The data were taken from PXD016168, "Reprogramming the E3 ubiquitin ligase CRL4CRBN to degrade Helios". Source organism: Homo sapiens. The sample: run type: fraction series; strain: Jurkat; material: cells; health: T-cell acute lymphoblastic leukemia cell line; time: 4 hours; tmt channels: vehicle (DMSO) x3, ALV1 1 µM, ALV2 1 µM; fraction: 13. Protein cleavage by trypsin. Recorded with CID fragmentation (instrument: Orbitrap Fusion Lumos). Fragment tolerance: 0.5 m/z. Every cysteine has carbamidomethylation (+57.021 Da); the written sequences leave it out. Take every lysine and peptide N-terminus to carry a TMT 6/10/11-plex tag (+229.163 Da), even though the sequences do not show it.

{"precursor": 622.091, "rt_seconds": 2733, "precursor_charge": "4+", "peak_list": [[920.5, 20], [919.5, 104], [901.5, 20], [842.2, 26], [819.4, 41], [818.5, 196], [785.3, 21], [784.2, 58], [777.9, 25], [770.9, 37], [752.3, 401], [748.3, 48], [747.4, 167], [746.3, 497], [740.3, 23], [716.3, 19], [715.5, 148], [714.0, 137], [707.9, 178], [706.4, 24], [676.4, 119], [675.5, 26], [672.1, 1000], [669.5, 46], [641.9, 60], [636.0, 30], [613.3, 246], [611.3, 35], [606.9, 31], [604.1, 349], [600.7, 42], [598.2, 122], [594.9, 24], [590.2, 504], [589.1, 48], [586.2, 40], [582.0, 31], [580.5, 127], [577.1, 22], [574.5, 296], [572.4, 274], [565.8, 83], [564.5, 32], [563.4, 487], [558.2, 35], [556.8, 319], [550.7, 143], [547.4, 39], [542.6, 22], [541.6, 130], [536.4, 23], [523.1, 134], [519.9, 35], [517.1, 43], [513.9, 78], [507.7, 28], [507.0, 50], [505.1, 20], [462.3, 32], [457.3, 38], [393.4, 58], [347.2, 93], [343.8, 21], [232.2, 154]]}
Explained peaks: 672.1 (b9++), 563.4 (y5), 752.3 (b18+++), 604.1 (b14+++), 556.8 (b12+++), 572.4 (y11++), 818.5 (y8), 747.4 (y7), 232.2 (y2), 715.5 (b10++), 550.7 (b6++ or b12-H2O+++), 714.0 (b17+++), 523.1 (b11+++), 580.5 (b13+++), 676.4 (y6), 919.5 (y9), 347.2 (y3), 748.3 (y7 13C), 669.5 (b2-NH3), 819.4 (y8 13C), 564.5 (y5 13C), 462.3 (y4), 343.8 (b2++), 920.5 (y9 13C)
Top hit: KVVQVSAGDSHTAALTDDGR
Est. probability: 99%
Chemical formula: C99[13C]8H179N29[15N]2O36; Calculated monoisotopic mass: 2484.3338 Da; Share of listed intensity explained: 59%; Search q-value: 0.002; Protein: Regulator of chromosome condensation (RCC1, P18754); Position in protein: 120-139; Residues the ladder does not order: K1-V2, V3-D9, G19-R20